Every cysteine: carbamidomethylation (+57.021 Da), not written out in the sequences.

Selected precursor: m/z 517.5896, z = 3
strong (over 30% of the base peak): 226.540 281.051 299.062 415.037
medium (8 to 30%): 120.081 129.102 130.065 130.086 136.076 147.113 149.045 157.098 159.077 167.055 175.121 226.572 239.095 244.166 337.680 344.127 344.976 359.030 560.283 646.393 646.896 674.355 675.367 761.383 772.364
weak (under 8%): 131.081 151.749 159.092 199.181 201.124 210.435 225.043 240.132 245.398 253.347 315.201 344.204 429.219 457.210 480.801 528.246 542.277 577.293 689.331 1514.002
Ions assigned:
674.355 y_6
337.680 y_6(2+)
129.102 y_1-H2O
147.113 y_1
130.086 y_1-NH3
560.283 b_5
761.383 y_7
772.364 b_7-H2O
159.092 imm. W
201.124 y_2-NH3
577.293 y_5
689.331 b_6
542.277 b_5-H2O
Candidates, best first:
- KGTSWETSPMDIAK (high, 90%)
Modifications: none | Chemical formula: C67H107N17O23S | Intensity explained: 22% | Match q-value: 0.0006 | Protein: Probable threonine--tRNA ligase, cytoplasmic (DAEQUDRAFT_733762, A0A165KRL3) | Position in protein: 91-104

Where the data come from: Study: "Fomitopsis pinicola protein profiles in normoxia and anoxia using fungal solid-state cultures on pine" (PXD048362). The sample derives from Fomitopsis pinicola. The proteins had been digested by trypsin. Acquired on Orbitrap Exploris 480.